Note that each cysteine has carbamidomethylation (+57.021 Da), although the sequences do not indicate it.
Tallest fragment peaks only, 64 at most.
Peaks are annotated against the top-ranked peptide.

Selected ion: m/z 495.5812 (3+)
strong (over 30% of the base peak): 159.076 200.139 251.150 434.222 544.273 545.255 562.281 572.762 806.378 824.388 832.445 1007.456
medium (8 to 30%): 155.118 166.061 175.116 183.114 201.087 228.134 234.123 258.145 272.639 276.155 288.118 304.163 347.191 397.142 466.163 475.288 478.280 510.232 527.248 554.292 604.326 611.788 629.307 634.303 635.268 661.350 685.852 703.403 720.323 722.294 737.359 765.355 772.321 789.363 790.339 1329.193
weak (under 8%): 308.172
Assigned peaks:
m/z 276.155: y2 +EK
m/z 347.191: y3 +A
m/z 434.222: y4 +S
m/z 562.281: y5 +Q
m/z 661.350: y6 +V
m/z 1007.456: y10
m/z 572.762: y11^2 +H
m/z 629.307: y12^2 +I
m/z 685.852: y13^2 +I
m/z 228.134: b2 +NI
m/z 478.280: b4 +IH
m/z 737.359: b7 +GSD
m/z 824.388: b8 +S
m/z 258.145: y2-H2O
m/z 544.273: y5-H2O
m/z 545.255: y5-NH3
m/z 272.639: y5-H2O^2
m/z 604.326: b6-H2O
m/z 720.323: b7-NH3
m/z 806.378: b8-H2O
m/z 200.139: a2
m/z 159.076: SA internal
m/z 201.087: AE internal
m/z 251.150: IH internal
m/z 288.118: SAE internal
m/z 308.172: IHG internal
Potential peptides:
1) NIIHGSDSVQSAEK: 0.99
Mass error: -3.3 ppm
From protein: Nucleoside diphosphate kinase (LOC100765627, G3HBD3)
Location: 115-128
Taxon: Cricetulus griseus
Neutral mass: 1483.722 Da
Order taken from the database: G5-D7, E13-K14

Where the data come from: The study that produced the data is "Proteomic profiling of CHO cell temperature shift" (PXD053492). Species of origin: Cricetulus griseus. Conditions of this sample: strain: CHO-K1 (monoclonal antibody producing); material: cells; medium: SFM-II; treatment: 37 °C (no shift). The digesting enzyme was trypsin. Which instrument and fragmentation? Orbitrap Eclipse and HCD.